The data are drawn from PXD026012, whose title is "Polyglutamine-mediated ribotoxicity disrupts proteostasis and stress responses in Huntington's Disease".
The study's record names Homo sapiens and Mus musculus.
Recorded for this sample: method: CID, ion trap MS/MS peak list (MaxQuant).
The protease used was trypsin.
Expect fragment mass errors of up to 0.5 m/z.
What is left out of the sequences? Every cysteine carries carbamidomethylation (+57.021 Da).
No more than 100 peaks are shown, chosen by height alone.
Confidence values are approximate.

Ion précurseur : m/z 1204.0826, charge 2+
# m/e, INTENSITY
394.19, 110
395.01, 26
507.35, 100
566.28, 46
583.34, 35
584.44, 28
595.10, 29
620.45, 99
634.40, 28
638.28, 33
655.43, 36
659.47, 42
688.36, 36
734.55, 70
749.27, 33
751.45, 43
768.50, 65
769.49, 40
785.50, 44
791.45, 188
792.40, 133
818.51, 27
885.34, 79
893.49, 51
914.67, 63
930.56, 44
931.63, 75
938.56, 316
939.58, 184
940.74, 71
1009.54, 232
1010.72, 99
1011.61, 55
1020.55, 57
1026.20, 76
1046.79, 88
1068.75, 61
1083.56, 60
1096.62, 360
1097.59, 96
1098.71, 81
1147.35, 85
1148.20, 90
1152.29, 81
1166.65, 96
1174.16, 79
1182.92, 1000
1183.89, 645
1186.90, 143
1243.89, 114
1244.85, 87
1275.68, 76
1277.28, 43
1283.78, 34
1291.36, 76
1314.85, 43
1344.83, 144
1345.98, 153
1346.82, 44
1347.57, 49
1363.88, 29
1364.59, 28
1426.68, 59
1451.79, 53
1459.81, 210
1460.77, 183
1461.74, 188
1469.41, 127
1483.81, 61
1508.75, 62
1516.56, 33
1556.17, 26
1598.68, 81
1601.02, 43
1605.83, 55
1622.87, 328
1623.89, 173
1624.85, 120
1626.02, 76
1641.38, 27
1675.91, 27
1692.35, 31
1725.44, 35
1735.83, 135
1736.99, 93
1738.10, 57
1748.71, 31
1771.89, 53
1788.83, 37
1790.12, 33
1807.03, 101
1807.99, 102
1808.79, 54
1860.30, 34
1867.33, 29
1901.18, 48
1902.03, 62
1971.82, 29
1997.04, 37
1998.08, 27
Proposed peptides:
* [Carbamyl]-SIDNKALYDTFSAFGNILSCK	tentative, 50%
* SIDNK[Carbamyl]ALYDTFSAFGNILSCK	tentative, 40%
Positional isomers that this scan does not fully resolve.
Fragment ions under the best match: 394.19: y(3) | 395.01: y(3) isotope | 507.35: y(4) | 583.34: b(5)-H2O | 620.45: y(5) | 655.43: b(6)-NH3 | 734.55: y(6) | 768.50: b(7)-NH3 | 769.49: b(7)-NH3 isotope | 785.50: b(7) | 791.45: y(7) | 930.56: b(8)-H2O | 931.63: b(8)-NH3 | 938.56: y(8) | 939.58: y(8) isotope | 1009.54: y(9) | 1010.72: y(9) isotope | 1096.62: y(10) | 1097.59: y(10) isotope | 1243.89: y(11) | 1244.85: y(11) isotope | 1283.78: a(11) | 1344.83: y(12) | 1345.98: y(12) isotope | 1451.79: b(13)-H2O | 1459.81: y(13) | 1460.77: y(13) isotope | 1605.83: y(14)-NH3 | 1622.87: y(14) | 1623.89: y(14) isotope | 1735.83: y(15) | 1736.99: y(15) isotope | 1807.03: y(16) | 1807.99: y(16) isotope | 1997.04: b(18)-NH3 | 1998.08: b(18)-NH3 isotope